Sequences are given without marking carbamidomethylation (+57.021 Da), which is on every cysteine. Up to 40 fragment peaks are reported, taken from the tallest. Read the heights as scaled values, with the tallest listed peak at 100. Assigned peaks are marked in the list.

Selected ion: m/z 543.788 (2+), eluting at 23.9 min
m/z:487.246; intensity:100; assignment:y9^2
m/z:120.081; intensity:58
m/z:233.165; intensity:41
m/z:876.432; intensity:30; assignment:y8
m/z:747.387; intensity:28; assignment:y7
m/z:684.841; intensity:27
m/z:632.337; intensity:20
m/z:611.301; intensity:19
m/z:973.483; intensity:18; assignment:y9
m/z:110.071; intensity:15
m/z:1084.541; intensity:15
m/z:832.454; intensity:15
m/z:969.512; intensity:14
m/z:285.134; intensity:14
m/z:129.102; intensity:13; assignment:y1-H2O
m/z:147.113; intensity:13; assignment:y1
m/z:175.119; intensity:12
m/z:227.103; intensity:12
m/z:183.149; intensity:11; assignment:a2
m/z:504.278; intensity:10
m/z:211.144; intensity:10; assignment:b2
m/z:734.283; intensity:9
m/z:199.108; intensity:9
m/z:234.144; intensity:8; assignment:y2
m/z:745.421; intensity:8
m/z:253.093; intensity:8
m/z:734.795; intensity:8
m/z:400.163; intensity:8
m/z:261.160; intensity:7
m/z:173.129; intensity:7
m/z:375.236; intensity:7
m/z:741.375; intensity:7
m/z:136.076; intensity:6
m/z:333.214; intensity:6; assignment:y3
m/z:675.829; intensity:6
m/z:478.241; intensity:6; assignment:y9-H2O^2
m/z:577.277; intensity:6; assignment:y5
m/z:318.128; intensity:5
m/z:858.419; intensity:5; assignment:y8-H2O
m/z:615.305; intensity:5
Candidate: LPEGLEDVSK
Confidence: high
Other contenders: -
Modifications: none | Elemental formula: C47H79N11O18 | Calculated monoisotopic mass: 1085.5605 Da | Bonds covered: 7 of 9 | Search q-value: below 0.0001 | Observed mass: 1085.561 Da | Stretches of unproven order: G4-L5, E6-D7
Probable co-eluting peptide: FIFHDHSLQETVR, 3+, precursor 543.61. Ions: y1 175.12, b2 261.16, y3 375.24, y4 504.28, y5 632.34, y6 745.42, y7 832.45, y8 969.51, y9 1084.54

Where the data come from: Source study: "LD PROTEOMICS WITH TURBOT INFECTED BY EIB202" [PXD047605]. Species of origin: Scophthalmus maximus. Protease for the digest: trypsin. Spectra were recorded on Q Exactive HF using HCD fragmentation.